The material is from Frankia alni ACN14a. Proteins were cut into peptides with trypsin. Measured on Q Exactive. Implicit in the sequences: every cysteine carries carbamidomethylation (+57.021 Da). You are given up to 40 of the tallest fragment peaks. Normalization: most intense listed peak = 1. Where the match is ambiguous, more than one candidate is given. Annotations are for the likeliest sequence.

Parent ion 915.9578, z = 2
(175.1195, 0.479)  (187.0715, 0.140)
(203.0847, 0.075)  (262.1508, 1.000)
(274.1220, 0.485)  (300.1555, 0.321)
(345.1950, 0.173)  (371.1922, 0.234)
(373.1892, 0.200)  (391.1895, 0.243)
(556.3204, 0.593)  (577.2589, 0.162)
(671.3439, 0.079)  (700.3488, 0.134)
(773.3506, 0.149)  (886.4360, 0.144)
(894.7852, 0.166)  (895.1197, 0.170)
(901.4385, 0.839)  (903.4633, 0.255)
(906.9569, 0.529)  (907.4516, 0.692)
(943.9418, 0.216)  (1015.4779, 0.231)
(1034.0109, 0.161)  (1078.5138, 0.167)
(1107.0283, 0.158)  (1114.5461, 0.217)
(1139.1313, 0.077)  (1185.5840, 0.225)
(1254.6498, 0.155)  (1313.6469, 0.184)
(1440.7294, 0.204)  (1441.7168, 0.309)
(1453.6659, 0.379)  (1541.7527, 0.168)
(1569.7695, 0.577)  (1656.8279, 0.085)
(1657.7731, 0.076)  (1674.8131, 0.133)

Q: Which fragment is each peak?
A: y_1 (175.1195); y_2 (262.1508); y_3 (391.1895); y_5 (577.2589); y_8 (903.4633); b_2 (203.0847); b_3 (274.1220); b_4 (373.1892); b_7 (700.3488); b_12 (1254.6498); b_14 (1440.7294); b_15 (1569.7695); y_7-NH3 (773.3506); y_8-NH3 (886.4360); y_9-NH3 (1015.4779); y_10-NH3 (1114.5461); y_11-NH3 (1185.5840); y_12-NH3 (1313.6469); y_13-NH3 (1441.7168); a_4 (345.1950); parent-H2O++ (906.9569); parent-NH3++ (907.4516); int(GE) (187.0715); int(AVE) (300.1555)

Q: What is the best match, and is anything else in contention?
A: {"MAAVQQAVELGRGEESR": "99%"}

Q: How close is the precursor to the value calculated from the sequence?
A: The calculated m/z comes out at 915.9600, for an error of -2.4 ppm.

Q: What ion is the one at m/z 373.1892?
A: The ion b_4 accounts for m/z 373.1892: the first 4 residues (MAAV), charge 1+.